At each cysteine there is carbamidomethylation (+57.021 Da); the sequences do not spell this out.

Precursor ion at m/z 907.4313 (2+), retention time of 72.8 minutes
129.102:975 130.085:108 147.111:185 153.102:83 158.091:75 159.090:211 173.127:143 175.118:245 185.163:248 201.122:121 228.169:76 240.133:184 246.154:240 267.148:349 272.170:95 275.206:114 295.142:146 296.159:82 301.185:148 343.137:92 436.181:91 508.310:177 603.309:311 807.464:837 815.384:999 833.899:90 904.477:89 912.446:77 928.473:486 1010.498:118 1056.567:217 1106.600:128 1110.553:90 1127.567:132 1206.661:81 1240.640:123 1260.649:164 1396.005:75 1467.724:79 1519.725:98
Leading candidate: FFSGDGFKLPDEVEAR
Certainty: 0.90
Not ruled out: n/a
Mass error: -11.1 ppm; Matched intensity: 41%; Bond coverage: 9 of 15; Source protein: Phosphoglucosamine mutase (glmM, A0A0K2GC66); Taxon: Nitrospira moscoviensis; Measured neutral mass: 1812.848 Da
Peak labels:
  158.091 y1-NH3
  175.118 y1
  246.154 y2
  267.148 a2
  295.142 b2
  603.309 y5
  815.384 y7
  833.899 y15²⁺
  928.473 y8
  1056.567 y9
  1260.649 y11
  1519.725 y14

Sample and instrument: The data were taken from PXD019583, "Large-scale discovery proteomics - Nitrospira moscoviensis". Source species: Nitrospira moscoviensis. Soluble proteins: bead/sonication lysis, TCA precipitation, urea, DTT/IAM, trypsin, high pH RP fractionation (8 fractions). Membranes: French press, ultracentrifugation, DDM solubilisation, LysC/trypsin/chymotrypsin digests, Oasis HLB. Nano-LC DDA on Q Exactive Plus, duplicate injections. Sample details: run type: fraction series; strain: M-1; genome: NZ_CP011801.1; material: cells; medium: NOB mineral salts medium with nitrite; setting: membrane bioreactor, steady state; extract: soluble protein fraction, high pH reversed-phase fractionated; fraction: high pH fraction 6. The protease here was trypsin.